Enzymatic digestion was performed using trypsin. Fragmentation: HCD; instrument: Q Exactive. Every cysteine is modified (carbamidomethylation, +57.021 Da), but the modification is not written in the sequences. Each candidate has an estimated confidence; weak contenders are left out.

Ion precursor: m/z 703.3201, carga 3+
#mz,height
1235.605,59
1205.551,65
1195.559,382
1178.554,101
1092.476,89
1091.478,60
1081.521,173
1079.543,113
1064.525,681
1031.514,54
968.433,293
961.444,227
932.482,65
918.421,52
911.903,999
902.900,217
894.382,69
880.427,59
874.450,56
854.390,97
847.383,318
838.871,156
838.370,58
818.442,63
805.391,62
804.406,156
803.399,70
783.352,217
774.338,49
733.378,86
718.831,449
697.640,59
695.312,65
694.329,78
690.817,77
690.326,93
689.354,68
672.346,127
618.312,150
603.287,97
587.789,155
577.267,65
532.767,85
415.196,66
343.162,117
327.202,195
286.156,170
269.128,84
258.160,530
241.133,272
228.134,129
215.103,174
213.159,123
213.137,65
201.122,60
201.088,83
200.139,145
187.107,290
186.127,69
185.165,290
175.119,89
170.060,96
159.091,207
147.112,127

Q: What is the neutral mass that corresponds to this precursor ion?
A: Evaluating 3 × (m/z − 1.00728) gives 2106.938 Da.

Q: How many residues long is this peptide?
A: 16 amino acid residues.

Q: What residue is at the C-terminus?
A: That is arginine (R).

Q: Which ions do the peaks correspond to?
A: y1 +R 175.12 | y6 804.41 | y8²⁺ +YW 577.27 | y10²⁺ +PE 690.33 | y11²⁺ +G 718.83 | y12²⁺ +E 783.35 | y13²⁺ +Q 847.38 | y14²⁺ +E 911.90 | y15²⁺ +V 961.44 | b2 +WV 286.16 | b3 +E 415.20 | y5-NH3 672.35 | y12-H2O²⁺ 774.34 | y13-H2O²⁺ 838.37 | y13-NH3²⁺ 838.87 | y14-H2O²⁺ 902.90 | b14-H2O²⁺ 894.38 | a2 258.16 | precursor-NH3³⁺ 697.64 | Imm-W 159.09

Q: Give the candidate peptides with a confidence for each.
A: {"WVEQEGPEYWDRETQR": "99%"}

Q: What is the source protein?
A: MHC class I molecule (D18.2, Q95394), residues 75 to 90; it is shared, with other genes numbering 4.

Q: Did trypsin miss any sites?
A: The number of missed sites is 1: after R12.

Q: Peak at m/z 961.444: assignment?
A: m/z 961.444 is assigned as y15²⁺, that is, the last 15 residues (VEQEGPEYWDRETQR), charge 2+.